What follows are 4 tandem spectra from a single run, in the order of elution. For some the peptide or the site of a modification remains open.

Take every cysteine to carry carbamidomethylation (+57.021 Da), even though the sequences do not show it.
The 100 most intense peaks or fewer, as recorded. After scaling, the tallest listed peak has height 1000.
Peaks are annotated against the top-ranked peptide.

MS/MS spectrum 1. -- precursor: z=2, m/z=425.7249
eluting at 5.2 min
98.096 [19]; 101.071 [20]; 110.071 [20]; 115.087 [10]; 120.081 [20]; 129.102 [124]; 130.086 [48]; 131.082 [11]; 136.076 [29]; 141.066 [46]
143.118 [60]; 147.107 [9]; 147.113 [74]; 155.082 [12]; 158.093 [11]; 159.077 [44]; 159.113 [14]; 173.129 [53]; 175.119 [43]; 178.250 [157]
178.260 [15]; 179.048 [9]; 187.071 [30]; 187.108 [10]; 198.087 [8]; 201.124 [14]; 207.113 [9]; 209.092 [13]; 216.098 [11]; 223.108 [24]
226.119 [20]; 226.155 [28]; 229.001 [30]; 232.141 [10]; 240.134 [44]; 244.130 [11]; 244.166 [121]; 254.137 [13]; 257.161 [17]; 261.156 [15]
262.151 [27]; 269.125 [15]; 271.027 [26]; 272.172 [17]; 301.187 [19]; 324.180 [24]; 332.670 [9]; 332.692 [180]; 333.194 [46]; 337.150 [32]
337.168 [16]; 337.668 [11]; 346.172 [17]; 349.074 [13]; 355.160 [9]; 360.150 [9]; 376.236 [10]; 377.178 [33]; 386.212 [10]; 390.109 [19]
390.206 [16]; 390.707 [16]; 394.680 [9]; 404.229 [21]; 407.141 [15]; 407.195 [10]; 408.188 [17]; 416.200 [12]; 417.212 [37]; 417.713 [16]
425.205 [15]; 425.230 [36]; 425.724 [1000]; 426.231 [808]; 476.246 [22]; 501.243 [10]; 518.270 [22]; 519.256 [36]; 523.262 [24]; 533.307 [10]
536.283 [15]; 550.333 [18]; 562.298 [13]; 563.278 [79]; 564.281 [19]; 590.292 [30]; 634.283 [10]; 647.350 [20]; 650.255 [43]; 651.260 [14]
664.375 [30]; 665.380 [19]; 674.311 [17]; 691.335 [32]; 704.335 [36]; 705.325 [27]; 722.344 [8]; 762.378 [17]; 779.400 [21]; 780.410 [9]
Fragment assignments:
- imm(F), 120.081
- y(1)-H2O, 129.102
- y(1)-NH3, 130.086
- y(1), 147.113
- a(2), 159.077
- b(2), 187.071
- y(2)-NH3, 244.130
- y(2), 261.156
- y(5)-NH3++, 324.180
- y(5)++, 332.692
- y(5)++ isotope, 333.194
- y(6)++, 390.206
- y(6)++ isotope, 390.707
- int. NK[Methyl]F, 404.229
- parent-NH3++, 417.212
- parent-NH3++ isotope, 417.713
- parent++, 425.724
- int. NK[Methyl]FN, 518.270
- int. DNK[Methyl]F, 519.256
- y(4)-NH3, 533.307
- y(4), 550.333
- a(5), 562.298
- b(5), 590.292
- y(5)-NH3, 647.350
- y(5), 664.375
- y(5) isotope, 665.380
- b(6), 704.335
- y(6)-NH3, 762.378
- y(6), 779.400
- y(6) isotope, 780.410
Ranked matches: {"ADNK[Methyl]FNK": 0.90}

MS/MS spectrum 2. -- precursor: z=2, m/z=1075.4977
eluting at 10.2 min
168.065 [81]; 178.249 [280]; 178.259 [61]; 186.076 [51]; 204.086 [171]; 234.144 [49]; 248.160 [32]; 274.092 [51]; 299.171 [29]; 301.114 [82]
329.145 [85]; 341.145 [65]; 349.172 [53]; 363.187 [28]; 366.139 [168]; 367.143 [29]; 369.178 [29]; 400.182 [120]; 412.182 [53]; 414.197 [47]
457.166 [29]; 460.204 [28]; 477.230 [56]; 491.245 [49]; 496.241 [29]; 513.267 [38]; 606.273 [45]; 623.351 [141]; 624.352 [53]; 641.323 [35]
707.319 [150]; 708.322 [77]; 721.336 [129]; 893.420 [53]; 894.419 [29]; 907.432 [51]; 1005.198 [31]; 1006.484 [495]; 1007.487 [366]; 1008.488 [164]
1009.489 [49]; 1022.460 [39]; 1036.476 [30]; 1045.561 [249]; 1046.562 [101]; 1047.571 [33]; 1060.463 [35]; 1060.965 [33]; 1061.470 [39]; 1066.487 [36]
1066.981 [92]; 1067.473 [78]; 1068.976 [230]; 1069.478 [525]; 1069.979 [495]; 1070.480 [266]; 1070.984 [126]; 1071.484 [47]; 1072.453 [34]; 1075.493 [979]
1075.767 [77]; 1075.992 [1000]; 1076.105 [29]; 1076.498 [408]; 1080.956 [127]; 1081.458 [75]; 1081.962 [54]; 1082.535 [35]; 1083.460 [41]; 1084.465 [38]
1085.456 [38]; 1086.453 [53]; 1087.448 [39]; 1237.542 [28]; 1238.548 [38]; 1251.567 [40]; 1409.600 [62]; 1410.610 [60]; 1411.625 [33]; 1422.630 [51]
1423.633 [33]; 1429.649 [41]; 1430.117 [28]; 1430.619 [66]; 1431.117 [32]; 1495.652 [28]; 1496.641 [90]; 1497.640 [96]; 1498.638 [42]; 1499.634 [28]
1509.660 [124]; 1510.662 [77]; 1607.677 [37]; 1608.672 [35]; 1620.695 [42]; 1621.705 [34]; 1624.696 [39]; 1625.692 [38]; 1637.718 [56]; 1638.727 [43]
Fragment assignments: none made
Ranked matches: none found

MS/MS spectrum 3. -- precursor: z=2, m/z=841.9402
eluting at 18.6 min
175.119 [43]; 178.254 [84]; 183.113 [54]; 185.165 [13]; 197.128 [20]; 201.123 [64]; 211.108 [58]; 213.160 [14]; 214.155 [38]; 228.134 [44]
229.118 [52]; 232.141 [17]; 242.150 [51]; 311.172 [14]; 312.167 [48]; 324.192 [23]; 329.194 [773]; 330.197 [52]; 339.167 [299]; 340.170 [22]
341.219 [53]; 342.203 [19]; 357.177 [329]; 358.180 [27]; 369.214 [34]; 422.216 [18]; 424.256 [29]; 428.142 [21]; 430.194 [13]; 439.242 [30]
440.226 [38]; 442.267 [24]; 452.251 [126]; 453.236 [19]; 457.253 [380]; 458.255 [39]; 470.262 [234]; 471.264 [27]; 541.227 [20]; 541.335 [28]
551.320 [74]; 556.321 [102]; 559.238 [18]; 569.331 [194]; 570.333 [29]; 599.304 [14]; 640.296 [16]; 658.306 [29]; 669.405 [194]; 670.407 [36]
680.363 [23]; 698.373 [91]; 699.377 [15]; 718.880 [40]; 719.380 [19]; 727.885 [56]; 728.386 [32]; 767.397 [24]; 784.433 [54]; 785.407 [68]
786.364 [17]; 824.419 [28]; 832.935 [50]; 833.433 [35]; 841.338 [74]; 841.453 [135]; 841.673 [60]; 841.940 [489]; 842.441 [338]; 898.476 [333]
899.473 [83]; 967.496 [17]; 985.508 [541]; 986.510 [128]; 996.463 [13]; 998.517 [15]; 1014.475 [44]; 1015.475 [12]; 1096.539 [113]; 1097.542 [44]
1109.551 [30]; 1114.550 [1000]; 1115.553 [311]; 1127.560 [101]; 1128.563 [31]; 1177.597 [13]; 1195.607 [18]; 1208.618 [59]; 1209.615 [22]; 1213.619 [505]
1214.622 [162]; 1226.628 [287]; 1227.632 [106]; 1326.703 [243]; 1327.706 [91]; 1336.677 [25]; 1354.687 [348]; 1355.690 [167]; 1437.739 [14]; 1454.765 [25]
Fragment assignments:
- y(1), 175.119
- a(2), 201.123
- b(2)-H2O, 211.108
- int. GGL, 228.134
- b(2), 229.118
- y(2), 232.141
- y(3)-NH3, 312.167
- y(3), 329.194
- y(3) isotope, 330.197
- int. LVQ, 341.219
- y(4)-H2O, 439.242
- y(4)-NH3, 440.226
- y(4), 457.253
- y(4) isotope, 458.255
- y(5), 556.321
- y(6), 669.405
- y(6) isotope, 670.407
- y(14)-H2O++, 718.880
- y(14)-H2O++ isotope, 719.380
- y(14)++, 727.885
- y(14)++ isotope, 728.386
- parent-H2O++, 832.935
- parent-H2O++ isotope, 833.433
- parent++, 841.940
- parent++ isotope, 842.441
- b(10)-H2O, 996.463
- b(10), 1014.475
- b(10) isotope, 1015.475
- b(11)-H2O, 1109.551
- b(11), 1127.560
- b(11) isotope, 1128.563
- b(12)-H2O, 1208.618
- b(12)-H2O isotope, 1209.615
- b(12), 1226.628
- b(12) isotope, 1227.632
- b(13)-H2O, 1336.677
- b(13), 1354.687
- b(13) isotope, 1355.690
- y(14)-NH3, 1437.739
- y(14), 1454.765
Ranked matches: {"EVKLEES[Formyl]GGGLVQPGR": 0.35, "none of these": 0.65}

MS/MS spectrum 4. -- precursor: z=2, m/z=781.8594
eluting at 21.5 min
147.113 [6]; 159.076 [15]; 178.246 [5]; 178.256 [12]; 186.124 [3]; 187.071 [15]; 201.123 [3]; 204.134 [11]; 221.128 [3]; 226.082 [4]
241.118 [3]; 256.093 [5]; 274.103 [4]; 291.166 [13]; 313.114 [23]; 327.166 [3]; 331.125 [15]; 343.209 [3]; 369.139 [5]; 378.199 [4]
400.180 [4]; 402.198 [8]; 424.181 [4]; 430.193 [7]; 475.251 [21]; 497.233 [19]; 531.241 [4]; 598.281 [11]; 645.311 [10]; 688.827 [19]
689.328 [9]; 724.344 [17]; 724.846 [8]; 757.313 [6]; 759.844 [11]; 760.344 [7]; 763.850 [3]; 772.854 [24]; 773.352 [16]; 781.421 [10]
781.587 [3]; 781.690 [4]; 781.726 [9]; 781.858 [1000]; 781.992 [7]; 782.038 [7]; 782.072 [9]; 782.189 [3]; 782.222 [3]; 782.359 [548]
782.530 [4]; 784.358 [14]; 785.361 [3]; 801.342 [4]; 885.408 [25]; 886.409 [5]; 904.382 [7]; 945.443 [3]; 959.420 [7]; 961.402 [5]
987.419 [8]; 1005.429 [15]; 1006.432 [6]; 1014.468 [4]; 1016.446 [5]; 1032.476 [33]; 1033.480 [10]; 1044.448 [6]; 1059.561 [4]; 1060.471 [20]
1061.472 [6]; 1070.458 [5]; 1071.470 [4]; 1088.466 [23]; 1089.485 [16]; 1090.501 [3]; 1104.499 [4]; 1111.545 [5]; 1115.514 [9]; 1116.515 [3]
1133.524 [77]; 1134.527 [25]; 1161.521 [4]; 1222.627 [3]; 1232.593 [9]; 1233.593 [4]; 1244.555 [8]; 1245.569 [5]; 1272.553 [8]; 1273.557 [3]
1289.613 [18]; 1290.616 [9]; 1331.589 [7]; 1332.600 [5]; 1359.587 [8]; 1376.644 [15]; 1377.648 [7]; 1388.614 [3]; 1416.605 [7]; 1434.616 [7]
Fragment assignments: none made
Ranked matches: unidentified

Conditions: Species sampled: Homo sapiens. Sample conditions: material: blood plasma IgG; clinical group: healthy control. Digest: trypsin. Run on Orbitrap Fusion Lumos, fragmented with HCD.